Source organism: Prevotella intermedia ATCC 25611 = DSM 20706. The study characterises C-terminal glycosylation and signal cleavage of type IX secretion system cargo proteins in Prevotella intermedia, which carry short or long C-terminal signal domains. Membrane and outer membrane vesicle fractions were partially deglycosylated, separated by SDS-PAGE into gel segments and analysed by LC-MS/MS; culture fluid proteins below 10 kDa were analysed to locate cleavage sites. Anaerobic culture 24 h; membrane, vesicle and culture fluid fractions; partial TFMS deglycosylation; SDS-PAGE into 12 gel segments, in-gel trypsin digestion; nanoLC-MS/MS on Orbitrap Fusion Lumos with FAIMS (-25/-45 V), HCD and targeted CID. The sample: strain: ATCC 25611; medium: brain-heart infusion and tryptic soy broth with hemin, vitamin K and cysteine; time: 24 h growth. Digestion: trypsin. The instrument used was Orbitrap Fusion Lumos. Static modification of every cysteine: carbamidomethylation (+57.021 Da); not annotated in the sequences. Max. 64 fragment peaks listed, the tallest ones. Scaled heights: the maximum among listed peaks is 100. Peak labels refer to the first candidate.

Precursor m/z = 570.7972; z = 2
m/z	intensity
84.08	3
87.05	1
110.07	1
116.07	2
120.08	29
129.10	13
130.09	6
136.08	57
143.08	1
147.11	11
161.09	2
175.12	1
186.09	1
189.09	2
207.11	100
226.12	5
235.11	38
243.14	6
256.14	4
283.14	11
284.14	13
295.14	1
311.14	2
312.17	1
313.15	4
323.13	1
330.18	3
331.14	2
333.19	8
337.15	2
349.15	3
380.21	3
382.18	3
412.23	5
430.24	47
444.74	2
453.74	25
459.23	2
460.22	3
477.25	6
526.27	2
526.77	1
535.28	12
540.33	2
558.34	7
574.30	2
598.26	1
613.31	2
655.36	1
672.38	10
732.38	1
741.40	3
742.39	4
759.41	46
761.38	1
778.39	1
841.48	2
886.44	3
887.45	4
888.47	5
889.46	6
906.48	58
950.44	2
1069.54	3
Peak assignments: 84.08 -> imm(K-NH3), 87.05 -> imm(N), 120.08 -> imm(F), 129.10 -> y1-H2O, 130.09 -> y1-NH3, 136.08 -> imm(Y), 147.11 -> y1, 207.11 -> a2, 235.11 -> b2, 243.14 -> int NK, 256.14 -> int PW-CO, 283.14 -> int YF-CO, 284.14 -> int PW, 311.14 -> int YF, 312.17 -> int SNK-H2O, 330.18 -> int SNK, 331.14 -> int FSN-H2O, 333.19 -> y2, 349.15 -> int FSN, 380.21 -> y6²⁺, 382.18 -> b3, 412.23 -> y3-H2O, 430.24 -> y3, 444.74 -> y7-H2O²⁺, 453.74 -> y7²⁺, 477.25 -> int FSNK, 526.27 -> y8-H2O²⁺, 526.77 -> y8-NH3²⁺, 535.28 -> y8²⁺, 540.33 -> y4-H2O, 558.34 -> y4, 655.36 -> y5-NH3, 672.38 -> y5, 741.40 -> y6-H2O, 742.39 -> y6-NH3, 759.41 -> y6, 888.47 -> y7-H2O, 889.46 -> y7-NH3, 906.48 -> y7, 1069.54 -> y8
Potential peptides:
* AYFSNKPWK [confident, 99%]
Modified residues: none
Calculated mass: 1139.5764 Da
Intensity explained: 92%
Bond coverage: 8 of 8
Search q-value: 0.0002
Observed mass: 1139.580 Da
Specificity: one end was not made by the enzyme
Order taken from the database: none